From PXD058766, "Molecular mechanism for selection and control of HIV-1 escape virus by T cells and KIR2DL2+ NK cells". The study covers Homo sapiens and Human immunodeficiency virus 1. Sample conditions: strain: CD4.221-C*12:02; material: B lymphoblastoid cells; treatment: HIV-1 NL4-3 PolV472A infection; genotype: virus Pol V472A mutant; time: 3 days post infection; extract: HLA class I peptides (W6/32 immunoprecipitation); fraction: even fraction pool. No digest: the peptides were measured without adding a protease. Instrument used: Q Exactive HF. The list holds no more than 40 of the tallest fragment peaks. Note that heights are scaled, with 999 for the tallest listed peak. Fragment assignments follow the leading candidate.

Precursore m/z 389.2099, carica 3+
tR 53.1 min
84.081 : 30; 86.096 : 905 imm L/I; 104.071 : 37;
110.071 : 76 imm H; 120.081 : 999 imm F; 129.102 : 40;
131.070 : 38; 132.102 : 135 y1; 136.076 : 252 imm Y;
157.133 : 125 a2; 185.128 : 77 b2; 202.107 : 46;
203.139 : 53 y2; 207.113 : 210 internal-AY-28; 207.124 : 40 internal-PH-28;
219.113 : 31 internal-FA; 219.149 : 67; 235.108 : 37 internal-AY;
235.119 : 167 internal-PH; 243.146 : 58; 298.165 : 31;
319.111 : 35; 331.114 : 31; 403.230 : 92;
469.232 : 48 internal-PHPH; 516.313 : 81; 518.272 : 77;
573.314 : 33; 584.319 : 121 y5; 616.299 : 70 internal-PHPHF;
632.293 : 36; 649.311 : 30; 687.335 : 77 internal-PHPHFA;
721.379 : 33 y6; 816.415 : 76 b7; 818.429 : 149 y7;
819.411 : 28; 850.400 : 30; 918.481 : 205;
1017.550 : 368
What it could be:
1. LAYPHPHFAL | high
Chemical formula: C58H80N14O12
Monoisotopic mass: 1164.6080 Da
Precursor error: -0.1 ppm
Bond coverage: 7 of 9
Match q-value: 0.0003
From protein: Ankyrin repeat and KH domain-containing protein 1 (ANKHD1, Q8IWZ3)
Residues: 1849-1858
Species: Homo sapiens
Observed mass: 1164.608 Da